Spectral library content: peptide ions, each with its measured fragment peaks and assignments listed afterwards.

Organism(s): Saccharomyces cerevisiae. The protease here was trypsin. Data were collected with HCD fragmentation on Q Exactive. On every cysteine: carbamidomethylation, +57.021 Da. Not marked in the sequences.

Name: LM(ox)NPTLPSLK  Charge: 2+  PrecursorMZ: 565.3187
84.081/2[immonium K-NH3] 86.097/54[immonium L/I] 96.878/3 129.103/3[y1-H2O] 130.087/4[y1-NH3]
147.113/5[y1] 157.134/1 167.082/2[internal PS-H2O] 169.134/9 169.680/1
173.129/2 179.919/1 180.102/100 185.093/1[internal PS] 185.128/2
185.165/3 197.129/13[b2-CH4SO] 198.086/2 212.102/2[internal NP] 217.064/4
244.101/12 260.196/3[y2] 261.127/40[b2] 262.086/12[internal M(ox)N] 277.130/1
280.167/2[internal LPS-H2O] 294.181/3 295.142/6[internal NPT-H2O] 298.176/2[internal LPS] 311.172/12[b3-CH4SO]
313.150/3[internal NPT] 319.028/1 347.229/2[y3] 365.560/2 375.170/16[b3]
378.237/6[y7²⁺] 390.213/2 408.224/7[b4-CH4SO] 418.231/8 426.273/3[y4-H2O]
426.749/1[y8-NH3²⁺] 435.256/2[y8²⁺] 444.282/59[y4] 468.263/3 500.266/4[y9-NH3²⁺]
508.777/5[y9²⁺] 516.293/2 533.318/8[precursor-CH4SO²⁺] 555.263/1[b5-H2O] 557.368/8[y5]
609.360/2[internal PTLPSL] 658.420/8[y6] 659.414/2 669.329/2[b6-NH3] 737.452/2[y7-H2O]
755.468/58[y7] 793.452/2 808.757/2 851.498/2[y8-H2O] 852.473/4
869.510/52[y8] 963.503/3 1016.529/3 1027.512/12
Probability correct: 0.99

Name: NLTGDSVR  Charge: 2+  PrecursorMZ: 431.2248
70.030/1 70.066/8 72.082/13[immonium V] 74.061/6[immonium T] 75.001/1
84.045/4 84.082/10 86.097/32[immonium L/I] 87.056/3[a1] 88.040/12[immonium D]
98.985/14 101.071/2 101.108/1 110.072/2 129.103/11
130.087/3 136.076/4 141.103/3 147.113/7 155.118/4
158.093/1[y1-NH3] 173.129/1 175.119/6[y1] 183.113/10 186.123/3
193.098/2 199.181/3 200.140/44[a2] 201.123/3 204.135/26
208.953/6 210.950/3 211.108/2[b2-NH3] 226.156/4 227.175/1
228.135/11[b2] 229.118/2 244.166/14 261.146/2 267.135/2[y5²⁺]
270.145/1 274.188/1[y2] 311.171/1[b3-H2O] 317.219/2 319.162/4
320.920/2 351.240/5 361.220/9[y3] 367.237/2 374.203/1[y7²⁺]
395.228/5 413.240/100 413.709/3 414.198/3 422.224/3[precursor-H2O²⁺]
422.716/2[precursor-NH3²⁺] 470.225/1 476.248/2[y4] 533.268/15[y5] 616.302/1[y6-H2O]
632.336/1 634.316/36[y6] 750.345/3 757.385/4
Probability correct: 0.99